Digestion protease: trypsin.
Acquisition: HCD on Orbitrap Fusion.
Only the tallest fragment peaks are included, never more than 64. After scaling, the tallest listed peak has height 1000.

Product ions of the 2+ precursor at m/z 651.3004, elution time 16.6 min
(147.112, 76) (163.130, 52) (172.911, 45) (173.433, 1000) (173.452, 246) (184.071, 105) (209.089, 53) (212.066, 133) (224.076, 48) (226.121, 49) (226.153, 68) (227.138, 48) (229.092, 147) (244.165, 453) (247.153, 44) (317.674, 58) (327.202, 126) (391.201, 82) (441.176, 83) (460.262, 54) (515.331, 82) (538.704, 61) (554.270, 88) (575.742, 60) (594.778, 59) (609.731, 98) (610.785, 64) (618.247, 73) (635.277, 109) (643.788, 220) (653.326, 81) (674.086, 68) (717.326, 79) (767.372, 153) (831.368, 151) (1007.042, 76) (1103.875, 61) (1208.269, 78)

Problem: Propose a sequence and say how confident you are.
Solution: {"NNNKNYYM[Oxidation]PK": "very high, 99%"}

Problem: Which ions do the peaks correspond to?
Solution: [(147.11, "y1"), (212.07, "b2-NH3"), (226.15, "y2-H2O"), (227.14, "y2-NH3"), (229.09, "b2"), (244.17, "y2"), (327.20, "y3-CH4SO"), (391.20, "y3"), (441.18, "NYY internal"), (653.33, "y5-CH4SO"), (717.33, "y5"), (767.37, "y6-CH4SO"), (831.37, "y6")]

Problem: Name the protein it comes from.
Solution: Transcription termination factor Rho (rho, Q180Y6), residues 138 to 147.

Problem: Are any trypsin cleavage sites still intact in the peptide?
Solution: 1: after K4.

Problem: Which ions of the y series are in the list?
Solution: y1, y2, y3, y5 and y6.

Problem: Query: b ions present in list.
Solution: b2.